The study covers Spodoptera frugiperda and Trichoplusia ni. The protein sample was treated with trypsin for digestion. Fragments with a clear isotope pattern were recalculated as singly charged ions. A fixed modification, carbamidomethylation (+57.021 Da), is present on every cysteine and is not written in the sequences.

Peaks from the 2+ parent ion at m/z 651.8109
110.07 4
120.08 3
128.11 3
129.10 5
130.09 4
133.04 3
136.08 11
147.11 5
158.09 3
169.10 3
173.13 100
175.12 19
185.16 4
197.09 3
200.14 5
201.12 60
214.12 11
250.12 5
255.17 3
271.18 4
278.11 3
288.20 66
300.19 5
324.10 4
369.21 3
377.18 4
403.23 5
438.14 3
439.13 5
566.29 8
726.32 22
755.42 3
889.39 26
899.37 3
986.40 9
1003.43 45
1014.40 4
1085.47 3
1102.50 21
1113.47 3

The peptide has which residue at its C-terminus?
Residue: arginine (R).

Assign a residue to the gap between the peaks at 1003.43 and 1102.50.
Gap 99.07: valine (V), residue mass 99.07.

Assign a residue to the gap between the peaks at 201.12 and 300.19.
Gap 99.07: valine (V), residue mass 99.07.

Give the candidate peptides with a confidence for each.
SLVNYCYDLR
Match probability: 0.99

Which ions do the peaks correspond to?
175.12 = y1; 288.20 = y2; 403.23 = y3; 566.29 = y4; 726.32 = y5; 889.39 = y6; 1003.43 = y7; 1102.50 = y8; 201.12 = b2; 300.19 = b3; 158.09 = y1-NH3; 271.18 = y2-NH3; 986.40 = y7-NH3; 1085.47 = y8-NH3; 173.13 = a2; 214.12 = int. VN; 250.12 = int. NY-CO; 278.11 = int. NY; 324.10 = int. YC; 377.18 = int. VNY; 438.14 = int. NYC; 439.13 = int. CYD; 133.04 = immonium C(cam); 136.08 = immonium Y